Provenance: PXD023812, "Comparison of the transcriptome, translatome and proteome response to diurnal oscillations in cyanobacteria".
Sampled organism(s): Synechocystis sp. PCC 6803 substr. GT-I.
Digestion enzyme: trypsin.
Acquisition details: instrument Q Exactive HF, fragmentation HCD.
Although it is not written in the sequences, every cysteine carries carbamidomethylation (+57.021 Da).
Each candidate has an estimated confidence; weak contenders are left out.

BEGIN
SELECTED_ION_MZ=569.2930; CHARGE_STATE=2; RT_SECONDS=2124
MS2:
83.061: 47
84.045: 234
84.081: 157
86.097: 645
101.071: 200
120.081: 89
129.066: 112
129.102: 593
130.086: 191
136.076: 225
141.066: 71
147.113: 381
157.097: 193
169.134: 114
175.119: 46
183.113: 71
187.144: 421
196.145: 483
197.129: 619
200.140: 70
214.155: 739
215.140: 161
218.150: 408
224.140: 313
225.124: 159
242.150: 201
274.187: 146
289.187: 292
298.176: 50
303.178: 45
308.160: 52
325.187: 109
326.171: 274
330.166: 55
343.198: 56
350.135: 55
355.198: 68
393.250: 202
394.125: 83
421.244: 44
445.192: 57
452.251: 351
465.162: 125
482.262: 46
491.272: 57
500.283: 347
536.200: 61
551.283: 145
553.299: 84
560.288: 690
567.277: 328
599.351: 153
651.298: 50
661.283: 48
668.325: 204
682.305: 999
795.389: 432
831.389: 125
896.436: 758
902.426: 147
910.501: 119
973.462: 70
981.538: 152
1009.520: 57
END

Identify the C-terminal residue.
Lysine, K.

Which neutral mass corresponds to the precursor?
Using (m/z − 1.00728) × 2, the mass is 1136.571 Da.

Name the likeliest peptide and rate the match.
QLTLDDYAAK [99%]

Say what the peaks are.
84.045 [imm. Q-NH3] | 84.081 [imm. K-NH3] | 86.097 [imm. L/I] | 101.071 [a1] | 129.102 [y1-H2O] | 130.086 [y1-NH3] | 136.076 [imm. Y] | 147.113 [y1] | 187.144 [LT-CO internal] | 197.129 [LT-H2O internal] | 200.140 [y2-H2O] | 214.155 [a2] | 215.140 [LT internal] | 218.150 [y2] | 224.140 [b2-H2O] | 225.124 [b2-NH3] | 242.150 [b2] | 289.187 [y3] | 325.187 [b3-H2O] | 326.171 [b3-NH3] | 330.166 [TLD internal] | 343.198 [b3] | 350.135 [DYA internal] | 394.125 [DDY internal] | 445.192 [TLDD internal] | 452.251 [y4] | 465.162 [DDYA internal] | 553.299 [b5-H2O] | 560.288 [precursor-H2O 2+] | 567.277 [y5] | 668.325 [b6-H2O] | 682.305 [y6] | 795.389 [y7] | 831.389 [b7-H2O] | 896.436 [y8] | 902.426 [b8-H2O] | 973.462 [b9-H2O] | 1009.520 [y9]

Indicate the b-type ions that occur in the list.
b2 and b3.